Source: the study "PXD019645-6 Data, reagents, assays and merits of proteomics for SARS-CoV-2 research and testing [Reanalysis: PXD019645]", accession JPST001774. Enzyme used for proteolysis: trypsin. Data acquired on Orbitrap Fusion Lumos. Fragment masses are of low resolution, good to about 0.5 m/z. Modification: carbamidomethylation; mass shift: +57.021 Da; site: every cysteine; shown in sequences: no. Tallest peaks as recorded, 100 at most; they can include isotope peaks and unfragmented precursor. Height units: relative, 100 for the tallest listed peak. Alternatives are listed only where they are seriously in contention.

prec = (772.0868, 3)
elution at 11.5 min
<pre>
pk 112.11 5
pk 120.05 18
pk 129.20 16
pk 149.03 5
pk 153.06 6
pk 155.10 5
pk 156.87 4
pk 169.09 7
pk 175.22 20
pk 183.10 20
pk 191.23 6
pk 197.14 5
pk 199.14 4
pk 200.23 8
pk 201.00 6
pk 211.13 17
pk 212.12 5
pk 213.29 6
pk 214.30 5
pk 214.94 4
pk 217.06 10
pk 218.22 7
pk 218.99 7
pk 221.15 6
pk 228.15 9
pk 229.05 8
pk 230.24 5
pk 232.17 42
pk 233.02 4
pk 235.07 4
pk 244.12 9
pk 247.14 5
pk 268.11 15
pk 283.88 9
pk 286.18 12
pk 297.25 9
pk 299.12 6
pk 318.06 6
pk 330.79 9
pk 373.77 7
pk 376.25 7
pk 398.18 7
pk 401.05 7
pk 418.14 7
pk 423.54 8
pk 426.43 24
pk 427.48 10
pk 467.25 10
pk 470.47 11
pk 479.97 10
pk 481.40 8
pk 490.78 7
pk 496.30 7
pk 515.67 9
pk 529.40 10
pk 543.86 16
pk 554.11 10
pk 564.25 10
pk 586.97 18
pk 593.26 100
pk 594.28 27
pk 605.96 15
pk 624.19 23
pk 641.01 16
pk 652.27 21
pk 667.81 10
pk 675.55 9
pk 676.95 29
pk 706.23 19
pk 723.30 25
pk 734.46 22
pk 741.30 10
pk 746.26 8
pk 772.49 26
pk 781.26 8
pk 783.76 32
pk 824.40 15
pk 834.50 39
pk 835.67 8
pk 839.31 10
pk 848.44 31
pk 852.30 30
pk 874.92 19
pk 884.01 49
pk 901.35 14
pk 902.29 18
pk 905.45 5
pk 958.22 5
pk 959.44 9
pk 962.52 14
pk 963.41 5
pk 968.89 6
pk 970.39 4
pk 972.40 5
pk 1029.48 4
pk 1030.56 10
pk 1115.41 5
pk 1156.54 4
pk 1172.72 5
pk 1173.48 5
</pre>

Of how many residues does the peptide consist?
Peptide length = 22 residues.

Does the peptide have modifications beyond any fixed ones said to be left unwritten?
Nope.

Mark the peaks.
175.22: y1 +R
496.30: y4 +ALH
593.26: y5 +P
834.50: y7 +QI
905.45: y8 +A
962.52: y9 +G
1172.72: y11 +PL
586.97: y11^2
228.15: b2 +RA
426.43: b4 +PT
901.35: b8
479.97: b9^2 +G
1029.48: b10 +A
676.95: b13^2 +LPL
741.30: b15^2 +GA
211.13: b2-NH3
667.81: b13-H2O^2
852.30: b17-H2O^2
129.20: a1
200.23: a2
297.25: a3 or y5^2
594.28: y5 13C
835.67: y7 13C
963.41: y9 13C

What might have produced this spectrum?
RAPTCSLDGALPLGAQIPALHR
Estimated confidence: 0.99

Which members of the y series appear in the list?
y1, y4, y5, y7, y8, y9 and y11.

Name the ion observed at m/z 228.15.
m/z 228.15 = b2; the first 2 residues (RA), charge 1+.